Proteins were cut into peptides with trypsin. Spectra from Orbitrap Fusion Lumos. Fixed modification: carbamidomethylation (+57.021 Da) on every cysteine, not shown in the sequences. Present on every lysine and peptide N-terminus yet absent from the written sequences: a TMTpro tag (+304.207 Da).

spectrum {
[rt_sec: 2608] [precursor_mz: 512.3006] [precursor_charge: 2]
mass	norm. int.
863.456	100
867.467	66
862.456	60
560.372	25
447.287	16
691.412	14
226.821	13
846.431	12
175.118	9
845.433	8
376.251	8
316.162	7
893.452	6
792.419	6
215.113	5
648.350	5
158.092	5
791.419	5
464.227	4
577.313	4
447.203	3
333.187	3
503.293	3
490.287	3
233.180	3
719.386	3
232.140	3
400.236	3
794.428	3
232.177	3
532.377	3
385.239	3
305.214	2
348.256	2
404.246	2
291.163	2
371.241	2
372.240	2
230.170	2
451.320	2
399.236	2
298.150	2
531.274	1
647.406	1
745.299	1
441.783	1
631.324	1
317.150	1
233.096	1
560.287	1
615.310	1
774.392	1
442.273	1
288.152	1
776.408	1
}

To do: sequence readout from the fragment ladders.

For the precursor at m/z 512.3006 in charge state 2+, the neutral mass is 1022.587 Da.

y series, C-terminal end first, starting from the mass of water plus a proton (19.018):
y1 175.118: +156.100 = R
y2 232.140: +57.022 = G
y3 333.187: +101.047 = T
y4 464.227: +131.040 = M
y5 577.313: +113.086 = L/I
y6 648.350: +71.037 = A
MH+ minus the last y ion: 375.24 = A with the terminal +304.21

Reading the b ions from the N-terminus, with a proton (1.007) as the start:
b1 376.251: +375.244 = A with the terminal +304.21
b2 447.287: +71.036 = A
b3 560.372: +113.085 = L/I
b4 691.412: +131.040 = M
What remains between the final b ion and the whole peptide (MH+, less water)? 314.17 = a gap of unknown composition

It matches AAIMTGR, which is 1022.587 Da by calculation. The ladders do not distinguish L from I.

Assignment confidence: 99%
Matched peaks: 560.372 -> b3, 447.287 -> b2, 691.412 -> b4, 175.118 -> y1, 376.251 -> b1, 316.162 -> y3-NH3, 215.113 -> y2-NH3, 648.350 -> y6, 158.092 -> y1-NH3, 464.227 -> y4, 577.313 -> y5, 447.203 -> y4-NH3, 333.187 -> y3, 503.293 -> parent-H2O++, 232.140 -> y2, 532.377 -> a3, 305.214 -> tag ion, 348.256 -> a1, 631.324 -> y6-NH3, 560.287 -> y5-NH3